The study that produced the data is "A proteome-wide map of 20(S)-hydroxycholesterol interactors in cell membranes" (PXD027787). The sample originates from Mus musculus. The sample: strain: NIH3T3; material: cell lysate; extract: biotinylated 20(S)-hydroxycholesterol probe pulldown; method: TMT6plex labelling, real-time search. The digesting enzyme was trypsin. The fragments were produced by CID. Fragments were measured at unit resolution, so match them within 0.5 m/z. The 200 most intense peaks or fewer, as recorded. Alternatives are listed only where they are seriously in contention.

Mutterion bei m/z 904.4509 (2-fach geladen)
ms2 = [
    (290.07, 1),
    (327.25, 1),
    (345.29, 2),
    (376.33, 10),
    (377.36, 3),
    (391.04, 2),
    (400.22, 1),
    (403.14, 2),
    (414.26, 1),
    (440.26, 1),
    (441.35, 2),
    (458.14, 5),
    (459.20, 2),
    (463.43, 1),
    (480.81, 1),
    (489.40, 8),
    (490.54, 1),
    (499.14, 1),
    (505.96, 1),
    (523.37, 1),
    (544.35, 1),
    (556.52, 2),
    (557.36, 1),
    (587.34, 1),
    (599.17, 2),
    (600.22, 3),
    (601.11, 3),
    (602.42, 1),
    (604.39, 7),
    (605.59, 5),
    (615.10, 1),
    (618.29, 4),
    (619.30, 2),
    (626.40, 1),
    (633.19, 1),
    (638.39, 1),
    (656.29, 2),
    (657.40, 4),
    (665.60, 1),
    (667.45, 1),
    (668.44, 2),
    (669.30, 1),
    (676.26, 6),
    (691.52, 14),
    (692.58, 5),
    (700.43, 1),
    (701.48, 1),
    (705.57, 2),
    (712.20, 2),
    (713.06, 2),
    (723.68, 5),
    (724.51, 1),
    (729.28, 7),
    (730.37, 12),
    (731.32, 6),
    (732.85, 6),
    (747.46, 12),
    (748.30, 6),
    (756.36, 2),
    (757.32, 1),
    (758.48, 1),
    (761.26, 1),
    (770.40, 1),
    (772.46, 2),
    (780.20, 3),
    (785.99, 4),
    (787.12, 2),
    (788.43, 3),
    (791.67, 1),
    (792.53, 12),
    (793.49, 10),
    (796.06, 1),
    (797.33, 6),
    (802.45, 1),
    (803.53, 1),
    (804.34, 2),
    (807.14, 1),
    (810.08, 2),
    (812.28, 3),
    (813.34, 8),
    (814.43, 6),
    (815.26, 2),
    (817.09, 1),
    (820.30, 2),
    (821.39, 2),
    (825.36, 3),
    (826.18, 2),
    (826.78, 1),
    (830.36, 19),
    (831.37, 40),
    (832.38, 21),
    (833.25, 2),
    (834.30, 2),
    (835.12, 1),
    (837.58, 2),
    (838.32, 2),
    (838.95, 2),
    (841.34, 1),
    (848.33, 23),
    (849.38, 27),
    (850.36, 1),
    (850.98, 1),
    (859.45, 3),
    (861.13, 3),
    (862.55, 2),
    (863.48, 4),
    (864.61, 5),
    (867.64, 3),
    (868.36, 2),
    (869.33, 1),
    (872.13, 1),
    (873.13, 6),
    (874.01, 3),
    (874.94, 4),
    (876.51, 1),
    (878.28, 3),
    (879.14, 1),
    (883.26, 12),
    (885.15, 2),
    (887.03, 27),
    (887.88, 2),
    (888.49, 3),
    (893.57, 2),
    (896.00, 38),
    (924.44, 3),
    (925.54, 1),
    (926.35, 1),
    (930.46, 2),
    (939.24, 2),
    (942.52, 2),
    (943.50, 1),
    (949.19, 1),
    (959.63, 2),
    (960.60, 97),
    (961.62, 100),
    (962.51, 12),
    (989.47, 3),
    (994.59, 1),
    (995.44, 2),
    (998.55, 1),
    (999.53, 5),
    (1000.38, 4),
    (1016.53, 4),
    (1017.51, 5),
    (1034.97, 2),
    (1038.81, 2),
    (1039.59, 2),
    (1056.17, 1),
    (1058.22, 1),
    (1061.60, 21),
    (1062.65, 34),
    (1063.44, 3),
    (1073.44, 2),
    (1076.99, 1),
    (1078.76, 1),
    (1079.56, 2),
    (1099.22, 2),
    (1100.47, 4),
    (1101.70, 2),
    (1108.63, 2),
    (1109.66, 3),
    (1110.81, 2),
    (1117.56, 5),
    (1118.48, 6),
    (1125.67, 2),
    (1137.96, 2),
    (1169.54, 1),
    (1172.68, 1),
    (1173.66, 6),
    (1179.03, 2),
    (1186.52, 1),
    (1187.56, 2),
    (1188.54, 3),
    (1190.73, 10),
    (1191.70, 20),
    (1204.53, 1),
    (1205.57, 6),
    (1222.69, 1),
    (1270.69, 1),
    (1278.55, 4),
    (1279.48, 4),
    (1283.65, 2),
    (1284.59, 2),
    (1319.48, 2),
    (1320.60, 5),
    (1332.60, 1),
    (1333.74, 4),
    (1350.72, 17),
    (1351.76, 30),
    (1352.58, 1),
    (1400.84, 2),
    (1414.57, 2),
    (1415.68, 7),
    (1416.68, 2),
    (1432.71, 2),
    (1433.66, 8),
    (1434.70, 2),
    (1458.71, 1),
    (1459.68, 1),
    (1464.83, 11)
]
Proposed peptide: NTELC(+57.02)ETPATSDIK(+229.16) [99%]
Modified residues: carbamidomethylation on C5 and a TMT 6/10/11-plex tag on K14
Formula: C72[13C]4H127N18[15N]O29S
Theoretical neutral mass: 1806.8872 Da
Precursor mass error: +0.0 ppm
Intensity explained: 38%
Cleavages seen: 10 of 13
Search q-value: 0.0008
Protein match: UBX domain-containing protein 4 (Ubxn4, Q8VCH8)
Location: 150-163
Protein's organism: Mus musculus
Observed mass: 1806.887 Da
Order not shown by the fragments: N1-L4
Fragment annotation: y7+ 960.60; b7-NH3+ 831.37; b7+ 848.33; y8+ 1061.60; b7-NH3+ isotope 832.38; b7-H2O+ 830.36; y10+ 1350.72; y4+ 691.52; y5+ 792.53; b6+ 747.46; b6-NH3+ 730.37; y1+ 376.33; y9+ 1190.73; y2+ 489.40; b13-NH3+ 1415.68; y3+ 604.39; b6-H2O+ 729.28; b6+ isotope 748.30; y9-NH3+ 1173.66; b6-NH3+ isotope 731.32; y4+ isotope 692.58; b10+ 1117.56; b9-NH3+ 999.53; b10-NH3+ 1100.47; b9+ 1016.53; y10-NH3+ 1333.74; b5+ 618.29; b9-NH3+ isotope 1000.38; y6+ 863.48; b5-H2O+ 600.22; y1+ isotope 377.36; b11-NH3+ 1187.56; b13+ 1432.71; b13-NH3+ isotope 1416.68; b5+ isotope 619.30; y2+ isotope 490.54